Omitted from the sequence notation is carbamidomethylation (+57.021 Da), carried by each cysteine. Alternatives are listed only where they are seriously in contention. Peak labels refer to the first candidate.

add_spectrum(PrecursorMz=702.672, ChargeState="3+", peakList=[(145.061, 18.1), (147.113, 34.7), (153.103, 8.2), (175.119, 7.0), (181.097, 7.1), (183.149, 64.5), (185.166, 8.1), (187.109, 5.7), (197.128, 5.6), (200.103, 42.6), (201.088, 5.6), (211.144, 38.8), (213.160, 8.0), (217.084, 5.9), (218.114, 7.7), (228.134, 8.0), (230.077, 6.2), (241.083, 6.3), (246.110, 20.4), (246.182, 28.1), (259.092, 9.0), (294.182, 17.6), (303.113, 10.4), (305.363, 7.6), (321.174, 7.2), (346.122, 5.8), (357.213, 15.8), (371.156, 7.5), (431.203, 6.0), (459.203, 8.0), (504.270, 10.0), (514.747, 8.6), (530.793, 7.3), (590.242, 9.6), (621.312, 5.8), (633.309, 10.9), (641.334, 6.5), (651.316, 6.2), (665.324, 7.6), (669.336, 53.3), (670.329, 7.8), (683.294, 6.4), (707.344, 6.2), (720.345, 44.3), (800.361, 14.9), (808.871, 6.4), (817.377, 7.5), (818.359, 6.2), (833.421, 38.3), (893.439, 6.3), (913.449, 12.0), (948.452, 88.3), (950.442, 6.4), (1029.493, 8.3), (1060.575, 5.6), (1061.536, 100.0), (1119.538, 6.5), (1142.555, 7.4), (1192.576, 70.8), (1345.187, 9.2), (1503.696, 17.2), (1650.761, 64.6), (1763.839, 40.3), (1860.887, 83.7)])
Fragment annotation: 147.113 -> y1+, 246.182 -> y2+, 504.270 -> y4+, 633.309 -> y5+, 720.345 -> y6+, 833.421 -> y7+, 948.452 -> y8+, 1061.536 -> y9+, 1192.576 -> y10+, 665.324 -> y11++, 1503.696 -> y13+, 1650.761 -> y14+, 1763.839 -> y15+, 1860.887 -> y16+, 145.061 -> b2+, 246.110 -> b3+, 357.213 -> y3-H2O+, 817.377 -> y14-NH3++, 218.114 -> a3+, 183.149 -> int(PL-CO), 211.144 -> int(PL), 217.084 -> int(SE), 241.083 -> int(EE-H2O), 259.092 -> int(EE), 346.122 -> int(SEE), 669.336 -> int(PLFSSH)
Peptide matches:
  SGTPLFSSHMIDLSEEEVK	confident
Mods: none
Elemental formula: C91H144N22O33S
Monoisotopic mass: 2104.9987 Da
Explained intensity: 73%
Source protein: Fructose-bisphosphate aldolase (BJF96_g46, A0A2J8D910)
Taxon: Verticillium dahliae
Order not shown by the fragments: S1-G2

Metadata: The sample was sourced from Verticillium dahliae JR2. Experimental condition: strain: JR2; material: mycelium; medium: potato dextrose medium; time: 72 h growth; extract: GFP-Trap affinity pull-down. Protein cleavage by trypsin. Note that the instrument was Q Exactive HF. Processing: isotope clusters collapsed and converted to charge 1; other peaks left as measured.